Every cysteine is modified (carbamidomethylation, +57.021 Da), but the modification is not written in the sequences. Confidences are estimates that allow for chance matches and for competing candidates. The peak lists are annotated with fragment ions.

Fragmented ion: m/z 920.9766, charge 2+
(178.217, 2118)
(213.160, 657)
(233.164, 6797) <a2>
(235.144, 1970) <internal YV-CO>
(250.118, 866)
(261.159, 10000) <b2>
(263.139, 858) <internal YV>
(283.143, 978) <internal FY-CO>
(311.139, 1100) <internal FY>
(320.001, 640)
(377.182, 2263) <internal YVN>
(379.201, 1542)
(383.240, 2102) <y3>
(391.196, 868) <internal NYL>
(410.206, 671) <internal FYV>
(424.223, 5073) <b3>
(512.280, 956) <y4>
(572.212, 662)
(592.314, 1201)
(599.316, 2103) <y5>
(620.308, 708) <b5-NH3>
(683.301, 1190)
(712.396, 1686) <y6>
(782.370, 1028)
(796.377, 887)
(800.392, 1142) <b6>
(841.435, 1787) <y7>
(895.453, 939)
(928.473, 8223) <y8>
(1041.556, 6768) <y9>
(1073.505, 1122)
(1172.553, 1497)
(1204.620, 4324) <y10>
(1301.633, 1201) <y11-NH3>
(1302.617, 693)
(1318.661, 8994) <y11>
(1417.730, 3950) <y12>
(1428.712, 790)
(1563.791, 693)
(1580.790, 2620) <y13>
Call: IFYVNYLSELSEHVK
Conf.: 99%
Close rivals: -
Modified residues: none
Elemental formula: C87H129N19O25
Matched intensity: 82%
From protein: Rho GTPase-activating protein 1 (ARHGAP1, Q07960)
Location: 186-200
Organism: Homo sapiens
Order taken from the database: I1-F2, H13-K15

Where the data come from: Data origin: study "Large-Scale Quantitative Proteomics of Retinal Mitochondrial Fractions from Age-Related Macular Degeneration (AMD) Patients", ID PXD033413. The sample material stems from Homo sapiens. The sample was digested using trypsin. The instrument used was Orbitrap Fusion Lumos.